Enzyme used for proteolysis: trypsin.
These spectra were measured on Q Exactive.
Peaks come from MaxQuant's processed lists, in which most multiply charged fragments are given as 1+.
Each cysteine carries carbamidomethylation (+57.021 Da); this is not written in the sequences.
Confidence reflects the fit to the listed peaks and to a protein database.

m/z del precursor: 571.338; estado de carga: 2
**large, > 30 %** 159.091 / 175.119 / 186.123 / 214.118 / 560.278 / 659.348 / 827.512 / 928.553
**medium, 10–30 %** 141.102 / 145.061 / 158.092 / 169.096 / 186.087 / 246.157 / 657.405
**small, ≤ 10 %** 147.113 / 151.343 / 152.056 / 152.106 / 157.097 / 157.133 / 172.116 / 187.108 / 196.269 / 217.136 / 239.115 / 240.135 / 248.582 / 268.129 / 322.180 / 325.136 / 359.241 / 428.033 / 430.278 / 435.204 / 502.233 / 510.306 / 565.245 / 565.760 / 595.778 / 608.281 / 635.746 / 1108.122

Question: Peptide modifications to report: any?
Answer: None.

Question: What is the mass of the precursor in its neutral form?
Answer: 1140.661 Da, i.e. (m/z − 1.00728) × 2.

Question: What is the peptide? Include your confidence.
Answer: NVTGINLAALR
Probability: 0.99
Competing matches: none

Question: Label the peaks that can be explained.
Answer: 175.119 y1, 359.241 y3, 430.278 y4, 657.405 y6, 827.512 y8, 928.553 y9, 214.118 b2, 158.092 y1-17, 186.123 a2

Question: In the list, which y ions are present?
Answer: y1, y3, y4, y6, y8 and y9.

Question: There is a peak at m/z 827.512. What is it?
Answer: The peak at m/z 827.512 is assigned to y8, which represents the last 8 residues (GINLAALR), charge 1+.

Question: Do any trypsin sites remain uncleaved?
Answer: None were missed.

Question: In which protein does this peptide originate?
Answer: Small-subunit processome Utp12 domain-containing protein (CELE_F13H8.2, Q19433), residues 879 to 889.